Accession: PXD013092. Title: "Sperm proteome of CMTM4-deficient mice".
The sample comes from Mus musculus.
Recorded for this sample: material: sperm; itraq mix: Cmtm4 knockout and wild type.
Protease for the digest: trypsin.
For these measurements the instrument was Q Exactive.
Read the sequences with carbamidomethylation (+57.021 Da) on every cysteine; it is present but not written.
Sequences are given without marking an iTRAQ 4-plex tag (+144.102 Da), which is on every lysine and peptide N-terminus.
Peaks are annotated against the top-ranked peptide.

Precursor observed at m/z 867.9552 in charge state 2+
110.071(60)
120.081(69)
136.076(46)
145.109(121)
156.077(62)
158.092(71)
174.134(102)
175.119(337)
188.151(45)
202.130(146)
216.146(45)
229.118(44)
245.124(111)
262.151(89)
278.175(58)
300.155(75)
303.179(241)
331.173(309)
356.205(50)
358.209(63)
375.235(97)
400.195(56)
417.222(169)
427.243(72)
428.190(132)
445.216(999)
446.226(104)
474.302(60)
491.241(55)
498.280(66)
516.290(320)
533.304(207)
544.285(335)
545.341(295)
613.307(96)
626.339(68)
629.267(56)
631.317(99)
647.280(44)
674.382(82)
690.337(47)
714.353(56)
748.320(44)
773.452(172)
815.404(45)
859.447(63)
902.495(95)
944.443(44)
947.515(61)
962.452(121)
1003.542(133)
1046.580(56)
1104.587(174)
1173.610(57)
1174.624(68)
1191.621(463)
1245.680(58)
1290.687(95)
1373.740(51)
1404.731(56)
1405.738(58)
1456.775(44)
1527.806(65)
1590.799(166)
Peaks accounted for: cleaved tag (145.109); y1-NH3+ (158.092); a1+ (174.134); y1+ (175.119); b1+ (202.130); int. EV (229.118); y2-NH3+ (245.124); y2+ (262.151); int. VEA (300.155); a2+ (303.179); b2+ (331.173); y3-NH3+ (358.209); y3+ (375.235); a3+ (417.222); b3-NH3+ (428.190); b3+ (445.216); y4+ (474.302); a4+ (516.290); b4+ (544.285); y5+ (545.341); b5-H2O+ (613.307); b5+ (631.317); y6+ (674.382); b6-H2O+ (714.353); y7+ (773.452); b7-H2O+ (815.404); p-NH3++ (859.447); y8+ (902.495); b8-H2O+ (944.443); b8+ (962.452); y9+ (1003.542); y10+ (1104.587); y11-H2O+ (1173.610); y11+ (1191.621); y12+ (1290.687); y13+ (1404.731); y13+ isotope (1405.738)
Proposed peptide: GENVSTTEVEAVLSR
Match confidence: 0.99
Elemental formula: C69[13C]3H123N20[15N]O28
Error: +2.4 ppm
Explained intensity: 77%
Protein: Long-chain fatty acid transport protein 1 (Slc27a1, Q60714)
Protein positions: 516-530
Species: Mus musculus
Precursor neutral mass: 1733.896 Da